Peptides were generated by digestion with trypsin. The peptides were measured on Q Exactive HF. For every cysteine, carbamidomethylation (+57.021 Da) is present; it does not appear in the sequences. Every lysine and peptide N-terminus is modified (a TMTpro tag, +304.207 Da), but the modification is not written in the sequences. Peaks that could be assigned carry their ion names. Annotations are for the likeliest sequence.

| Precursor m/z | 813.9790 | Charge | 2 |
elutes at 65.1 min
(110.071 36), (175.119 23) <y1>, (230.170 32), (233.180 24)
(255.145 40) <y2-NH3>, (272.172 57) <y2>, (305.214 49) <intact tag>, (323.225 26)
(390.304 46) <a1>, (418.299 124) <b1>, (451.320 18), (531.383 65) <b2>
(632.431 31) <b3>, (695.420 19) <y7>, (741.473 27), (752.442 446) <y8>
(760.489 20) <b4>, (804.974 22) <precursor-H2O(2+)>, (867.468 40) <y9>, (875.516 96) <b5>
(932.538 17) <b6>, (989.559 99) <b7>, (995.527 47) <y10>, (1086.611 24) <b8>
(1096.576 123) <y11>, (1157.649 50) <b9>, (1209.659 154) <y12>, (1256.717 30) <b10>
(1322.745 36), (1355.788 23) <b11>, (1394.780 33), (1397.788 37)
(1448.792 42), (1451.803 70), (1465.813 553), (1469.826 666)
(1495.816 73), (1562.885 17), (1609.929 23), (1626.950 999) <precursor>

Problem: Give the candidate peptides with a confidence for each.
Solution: LLTQDGGPAVVPR
Assignment confidence: confident, 99%
Also possible: none

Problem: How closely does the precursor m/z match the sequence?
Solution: Calc. m/z 813.9785, error +0.6 ppm.

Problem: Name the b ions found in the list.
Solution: b1, b2, b3, b4, b5, b6, b7, b8, b9, b10 and b11.

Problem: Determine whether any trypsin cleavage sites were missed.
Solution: Zero missed sites.

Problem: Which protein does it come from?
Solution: Iron-sulfur cluster assembly factor IBA57, mitochondrial (Iba57, D4ADG2), residues 199 to 211.